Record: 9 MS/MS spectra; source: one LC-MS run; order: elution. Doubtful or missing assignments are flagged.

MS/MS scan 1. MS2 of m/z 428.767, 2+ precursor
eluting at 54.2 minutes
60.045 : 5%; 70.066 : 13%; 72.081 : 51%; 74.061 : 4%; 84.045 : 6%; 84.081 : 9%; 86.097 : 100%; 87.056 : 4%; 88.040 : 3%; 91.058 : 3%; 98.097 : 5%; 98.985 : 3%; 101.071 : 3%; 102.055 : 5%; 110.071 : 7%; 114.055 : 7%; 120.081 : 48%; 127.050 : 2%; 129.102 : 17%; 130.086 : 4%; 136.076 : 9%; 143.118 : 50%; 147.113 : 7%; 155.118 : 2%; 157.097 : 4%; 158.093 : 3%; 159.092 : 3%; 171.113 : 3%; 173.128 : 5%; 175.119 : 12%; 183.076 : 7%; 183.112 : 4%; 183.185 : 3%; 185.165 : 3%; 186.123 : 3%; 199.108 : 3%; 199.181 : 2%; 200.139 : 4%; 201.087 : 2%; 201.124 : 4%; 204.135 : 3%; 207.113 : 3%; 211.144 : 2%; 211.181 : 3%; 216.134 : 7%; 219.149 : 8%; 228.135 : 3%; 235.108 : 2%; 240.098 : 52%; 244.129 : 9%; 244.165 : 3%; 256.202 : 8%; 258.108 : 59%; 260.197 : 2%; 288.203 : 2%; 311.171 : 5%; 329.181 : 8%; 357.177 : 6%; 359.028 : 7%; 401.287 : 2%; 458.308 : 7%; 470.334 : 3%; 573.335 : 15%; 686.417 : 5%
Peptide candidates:
#1 [+57.0215]-LLDIVAR (uncertain)
Observed mass: 855.519 Da
Matched peaks: 72.081: imm. V | 86.097: imm. L/I | 88.040: imm. D | 143.118: a1 | 158.093: y1-17 | 171.113: b1 | 175.119: y1 | 256.202: a2 | 458.308: y4 | 573.335: y5 | 686.417: y6

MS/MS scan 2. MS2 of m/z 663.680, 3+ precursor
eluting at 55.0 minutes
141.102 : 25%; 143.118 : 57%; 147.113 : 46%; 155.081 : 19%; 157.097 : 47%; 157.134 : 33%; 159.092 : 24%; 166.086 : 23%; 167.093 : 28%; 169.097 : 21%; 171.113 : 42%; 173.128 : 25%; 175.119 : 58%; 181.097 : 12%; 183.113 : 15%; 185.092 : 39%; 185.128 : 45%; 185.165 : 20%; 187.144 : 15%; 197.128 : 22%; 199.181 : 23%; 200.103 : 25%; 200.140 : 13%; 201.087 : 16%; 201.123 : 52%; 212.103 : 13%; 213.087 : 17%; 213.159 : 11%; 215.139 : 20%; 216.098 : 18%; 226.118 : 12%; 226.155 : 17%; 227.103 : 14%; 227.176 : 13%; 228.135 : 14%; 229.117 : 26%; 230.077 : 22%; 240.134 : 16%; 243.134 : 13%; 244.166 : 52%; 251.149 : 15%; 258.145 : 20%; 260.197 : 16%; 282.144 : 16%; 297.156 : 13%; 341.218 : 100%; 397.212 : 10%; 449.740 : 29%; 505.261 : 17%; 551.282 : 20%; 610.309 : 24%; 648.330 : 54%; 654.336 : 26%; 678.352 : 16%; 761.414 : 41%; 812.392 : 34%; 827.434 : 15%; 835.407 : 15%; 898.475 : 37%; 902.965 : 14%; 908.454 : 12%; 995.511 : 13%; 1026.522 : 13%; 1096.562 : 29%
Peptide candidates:
#1 SPAGSIVH[+57.0215]ELNPNFQPPK (outside chance)
Observed mass: 1988.018 Da
Matched peaks: 147.113: y1 | 157.097: a2 | 171.113: y3^2 | 185.092: b2 | 216.098: internal AGS | 226.118: internal PAG | 226.155: y2-18 | 228.135: a3 | 240.134: internal GSI-18 | 244.166: y2 | 258.145: internal GSI | 341.218: y3 | 827.434: y7 | 902.965: y16^2

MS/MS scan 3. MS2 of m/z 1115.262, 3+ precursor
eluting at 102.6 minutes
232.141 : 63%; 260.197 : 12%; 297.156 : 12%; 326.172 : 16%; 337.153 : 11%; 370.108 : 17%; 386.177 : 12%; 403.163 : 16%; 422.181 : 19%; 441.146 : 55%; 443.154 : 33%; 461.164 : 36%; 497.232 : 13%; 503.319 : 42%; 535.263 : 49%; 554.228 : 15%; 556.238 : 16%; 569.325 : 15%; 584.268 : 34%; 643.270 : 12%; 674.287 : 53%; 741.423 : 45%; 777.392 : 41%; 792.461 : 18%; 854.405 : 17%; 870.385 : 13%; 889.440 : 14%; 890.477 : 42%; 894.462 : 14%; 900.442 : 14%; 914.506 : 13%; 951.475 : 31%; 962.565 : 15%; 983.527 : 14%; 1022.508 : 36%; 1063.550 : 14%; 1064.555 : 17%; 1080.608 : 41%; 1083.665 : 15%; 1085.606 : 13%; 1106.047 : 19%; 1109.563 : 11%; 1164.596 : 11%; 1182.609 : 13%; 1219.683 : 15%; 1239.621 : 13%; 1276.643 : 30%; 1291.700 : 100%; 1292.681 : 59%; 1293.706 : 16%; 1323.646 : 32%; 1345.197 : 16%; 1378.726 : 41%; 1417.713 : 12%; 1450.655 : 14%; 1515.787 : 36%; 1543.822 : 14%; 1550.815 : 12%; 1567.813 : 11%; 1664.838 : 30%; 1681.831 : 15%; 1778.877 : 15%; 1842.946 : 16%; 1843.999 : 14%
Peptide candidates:
#1 VLLSLEHGLWAPN[+0.9840]LHFHSPNPEIPALLDGR (favoured)
#2 VLLSLEHGLWAPNLHFHSPNPEIPALLDGR as its M+1 isotope (outside chance)
Observed mass: 3342.764 Da
Matched peaks under the best match: 232.141: y2 | 326.172: internal PN[+0.9840]L | 741.423: y7 | 792.461: b7 | 962.565: b9 | 983.527: b17^2 | 1080.608: y10 | 1182.609: y21-18^2 | 1219.683: b11 | 1239.621: y22-17^2 | 1276.643: y23^2 | 1291.700: y12 | 1345.197: y24^2 | 1378.726: y13 | 1515.787: y14

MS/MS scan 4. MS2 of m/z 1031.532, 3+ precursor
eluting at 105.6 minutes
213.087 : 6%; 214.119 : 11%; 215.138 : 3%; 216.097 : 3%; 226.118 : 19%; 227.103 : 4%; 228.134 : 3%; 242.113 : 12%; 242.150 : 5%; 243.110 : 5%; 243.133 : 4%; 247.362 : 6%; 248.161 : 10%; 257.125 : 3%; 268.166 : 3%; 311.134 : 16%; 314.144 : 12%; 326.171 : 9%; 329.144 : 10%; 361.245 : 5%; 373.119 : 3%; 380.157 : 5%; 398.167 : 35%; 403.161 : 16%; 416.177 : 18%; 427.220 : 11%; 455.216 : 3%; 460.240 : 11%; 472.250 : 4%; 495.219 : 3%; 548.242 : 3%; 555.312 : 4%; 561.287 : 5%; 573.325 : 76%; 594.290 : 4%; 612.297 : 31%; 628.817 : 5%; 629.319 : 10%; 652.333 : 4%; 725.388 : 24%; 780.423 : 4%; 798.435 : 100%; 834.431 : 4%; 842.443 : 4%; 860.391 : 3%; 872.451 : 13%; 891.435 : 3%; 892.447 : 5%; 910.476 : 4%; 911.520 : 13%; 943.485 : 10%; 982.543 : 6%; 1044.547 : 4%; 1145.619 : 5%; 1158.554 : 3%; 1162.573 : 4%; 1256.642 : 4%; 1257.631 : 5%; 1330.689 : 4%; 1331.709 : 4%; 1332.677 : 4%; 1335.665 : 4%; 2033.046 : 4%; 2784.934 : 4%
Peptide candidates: no peptide assigned
Observed mass: 3091.574 Da

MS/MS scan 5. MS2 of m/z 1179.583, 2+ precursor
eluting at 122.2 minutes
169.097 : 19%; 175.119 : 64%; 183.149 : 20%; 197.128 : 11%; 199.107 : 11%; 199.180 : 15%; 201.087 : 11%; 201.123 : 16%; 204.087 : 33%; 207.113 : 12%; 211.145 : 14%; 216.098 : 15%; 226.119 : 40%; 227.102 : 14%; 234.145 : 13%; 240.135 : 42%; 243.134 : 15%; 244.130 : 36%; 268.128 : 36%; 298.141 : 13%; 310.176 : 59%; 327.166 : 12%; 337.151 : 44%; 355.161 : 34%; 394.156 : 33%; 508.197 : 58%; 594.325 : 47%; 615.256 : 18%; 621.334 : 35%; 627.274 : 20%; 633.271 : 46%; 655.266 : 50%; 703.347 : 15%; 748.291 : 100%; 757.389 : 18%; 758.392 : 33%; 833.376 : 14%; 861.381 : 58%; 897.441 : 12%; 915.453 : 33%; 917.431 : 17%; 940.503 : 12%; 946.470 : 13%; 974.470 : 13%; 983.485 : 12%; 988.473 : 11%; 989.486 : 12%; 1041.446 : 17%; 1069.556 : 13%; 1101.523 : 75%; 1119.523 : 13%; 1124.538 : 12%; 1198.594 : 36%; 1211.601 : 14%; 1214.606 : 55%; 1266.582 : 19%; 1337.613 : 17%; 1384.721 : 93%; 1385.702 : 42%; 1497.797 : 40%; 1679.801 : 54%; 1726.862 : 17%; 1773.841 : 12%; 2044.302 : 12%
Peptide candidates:
#1 C[+39.9949]VDKFDIIGIIGEGTYGQVYK (favoured)
Observed mass: 2357.151 Da
Matched peaks: 310.176: y2 | 594.325: y5 | 615.256: b5-18 | 633.271: b5 | 748.291: b6 | 757.389: y6 | 861.381: b7 | 897.441: y8-18 | 915.453: y8 | 946.470: a8 | 974.470: b8 | 1101.523: y10 | 1214.606: y11 | 1384.721: y13 | 1497.797: y14

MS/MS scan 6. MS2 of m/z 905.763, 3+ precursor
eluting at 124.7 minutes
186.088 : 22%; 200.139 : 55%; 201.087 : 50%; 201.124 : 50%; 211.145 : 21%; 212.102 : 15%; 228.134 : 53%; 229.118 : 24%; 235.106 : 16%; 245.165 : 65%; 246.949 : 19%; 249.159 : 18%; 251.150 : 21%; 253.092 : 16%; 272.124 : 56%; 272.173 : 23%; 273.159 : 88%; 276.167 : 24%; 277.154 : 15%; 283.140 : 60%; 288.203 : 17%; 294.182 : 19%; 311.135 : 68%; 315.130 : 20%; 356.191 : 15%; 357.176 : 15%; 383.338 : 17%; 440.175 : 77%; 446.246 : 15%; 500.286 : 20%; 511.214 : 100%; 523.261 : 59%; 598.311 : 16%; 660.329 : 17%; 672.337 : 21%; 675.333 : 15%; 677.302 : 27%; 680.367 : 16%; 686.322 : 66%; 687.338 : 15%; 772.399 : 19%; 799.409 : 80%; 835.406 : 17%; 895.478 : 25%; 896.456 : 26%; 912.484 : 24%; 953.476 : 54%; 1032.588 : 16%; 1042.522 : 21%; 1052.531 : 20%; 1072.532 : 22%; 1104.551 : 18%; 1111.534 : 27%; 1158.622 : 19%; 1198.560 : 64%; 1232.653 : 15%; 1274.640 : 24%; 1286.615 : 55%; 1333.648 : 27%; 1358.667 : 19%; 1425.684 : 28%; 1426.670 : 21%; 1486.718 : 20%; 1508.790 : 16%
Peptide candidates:
#1 NIEGFVDLSDYQGGFC[+57.0215]ILYGGFSR as its M+1 isotope (probable)
Chemical formula: C123H176N30O38S
Observed mass: 2714.267 Da (M+1 peak)
Matched peaks: 200.139: a2 | 228.134: b2 | 357.176: b3 | 523.261: y5 | 660.329: b6 | 686.322: y6 | 799.409: y7 | 895.478: y8-17 | 912.484: y8 | 1072.532: y9 | 1333.648: y12

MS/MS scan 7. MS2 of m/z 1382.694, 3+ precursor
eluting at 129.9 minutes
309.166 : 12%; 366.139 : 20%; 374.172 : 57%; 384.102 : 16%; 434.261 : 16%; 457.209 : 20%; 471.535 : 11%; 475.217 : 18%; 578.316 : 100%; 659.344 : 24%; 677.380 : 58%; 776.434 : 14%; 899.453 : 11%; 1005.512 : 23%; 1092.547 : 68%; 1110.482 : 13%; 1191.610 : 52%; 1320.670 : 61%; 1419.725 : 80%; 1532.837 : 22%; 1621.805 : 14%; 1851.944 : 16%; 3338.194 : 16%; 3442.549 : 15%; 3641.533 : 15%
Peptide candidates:
#1 EVPFETLAQWNLEHATLNEAGNFLVEVSNDVVGSSISK as its M+2 isotope (uncertain)
#2 EVPFETLAQWNLEHATLNEAGN[+0.9840]FLVEVSNDVVGSSISK as its M+1 isotope (outside chance)
Observed mass: 4145.060 Da (M+2 peak)
Matched peaks under the best match: 374.172: internal PFE | 434.261: y4 | 475.217: internal PFET | 578.316: y6 | 677.380: y7 | 1005.512: y10 | 1092.547: y11 | 1191.610: y12 | 1320.670: y13 | 1419.725: y14 | 1532.837: y15

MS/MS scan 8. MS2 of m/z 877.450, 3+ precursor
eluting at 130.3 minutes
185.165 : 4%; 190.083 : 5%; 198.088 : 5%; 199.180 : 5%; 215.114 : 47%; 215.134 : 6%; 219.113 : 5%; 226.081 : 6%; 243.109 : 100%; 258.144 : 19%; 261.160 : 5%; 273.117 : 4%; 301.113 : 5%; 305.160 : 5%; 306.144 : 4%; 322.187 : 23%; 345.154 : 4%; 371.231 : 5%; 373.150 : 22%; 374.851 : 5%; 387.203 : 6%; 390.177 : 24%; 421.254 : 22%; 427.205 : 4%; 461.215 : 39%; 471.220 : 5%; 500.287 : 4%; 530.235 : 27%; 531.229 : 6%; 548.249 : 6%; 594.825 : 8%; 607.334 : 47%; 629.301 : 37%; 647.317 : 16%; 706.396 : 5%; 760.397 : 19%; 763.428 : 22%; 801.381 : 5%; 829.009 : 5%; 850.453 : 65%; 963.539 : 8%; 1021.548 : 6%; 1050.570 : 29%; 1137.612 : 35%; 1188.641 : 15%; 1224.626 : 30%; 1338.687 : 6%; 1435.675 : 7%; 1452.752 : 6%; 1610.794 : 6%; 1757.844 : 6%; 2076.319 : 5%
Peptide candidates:
#1 [+57.0215]-NAFASVILFGTNNSSSISGVWVFR (favoured)
Observed mass: 2629.328 Da
Matched peaks: 215.114: a2 | 219.113: internal AF | 226.081: b2-17 | 243.109: b2 | 258.144: internal ASV | 261.160: internal LF | 273.117: internal GTN | 305.160: y2-17 | 306.144: internal FAS | 322.187: y2 | 371.231: internal ASVI | 373.150: b3-17 | 390.177: b3 | 421.254: y3 | 461.215: b4 | 530.235: b5-18 | 548.249: b5 | 607.334: y4 | 629.301: b6-18 | 647.317: b6 | 706.396: y5 | 760.397: b7 | 763.428: y6 | 850.453: y7 | 963.539: y8 | 1050.570: y9 | 1137.612: y10 | 1224.626: y11 | 1338.687: y12 | 1435.675: y13-17 | 1610.794: y15 | 1757.844: y16

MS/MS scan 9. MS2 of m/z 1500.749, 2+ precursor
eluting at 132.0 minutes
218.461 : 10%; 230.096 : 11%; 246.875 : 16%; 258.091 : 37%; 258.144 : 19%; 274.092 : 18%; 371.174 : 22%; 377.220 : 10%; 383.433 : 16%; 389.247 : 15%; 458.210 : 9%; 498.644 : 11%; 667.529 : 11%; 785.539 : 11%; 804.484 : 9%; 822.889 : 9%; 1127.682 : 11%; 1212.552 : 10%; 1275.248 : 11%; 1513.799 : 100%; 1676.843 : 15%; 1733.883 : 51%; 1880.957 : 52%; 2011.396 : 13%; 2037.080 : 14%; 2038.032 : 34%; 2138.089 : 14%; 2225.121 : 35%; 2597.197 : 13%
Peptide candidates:
#1 SVAFPC[+57.0215]ISTGVFGYPC[+57.0215]EAAAEIVLATLR as its M+1 isotope (probable)
Chemical formula: C135H211N33O40S2
Observed mass: 2999.483 Da (M+1 peak)
Matched peaks: 230.096: internal PC[+57.0215]-28 | 258.091: internal PC[+57.0215] | 258.144: b3 | 371.174: internal PC[+57.0215]I | 389.247: y3 | 1127.682: y11 | 1513.799: y14 | 1676.843: y15 | 1733.883: y16 | 1880.957: y17 | 2138.089: y20 | 2225.121: y21

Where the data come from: Sample source (organism): Homo sapiens. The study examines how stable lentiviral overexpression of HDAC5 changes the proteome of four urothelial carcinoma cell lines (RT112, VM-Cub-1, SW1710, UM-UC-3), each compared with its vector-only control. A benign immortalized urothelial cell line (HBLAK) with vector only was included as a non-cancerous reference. Conditions of this sample: strain: SW1710; material: cultured cells; genotype: empty vector control; health: urothelial carcinoma; medium: DMEM GlutaMAX with 10% fetal calf serum. Enzyme: trypsin. Mass spectrometer: Q Exactive. Fragmentation method: HCD.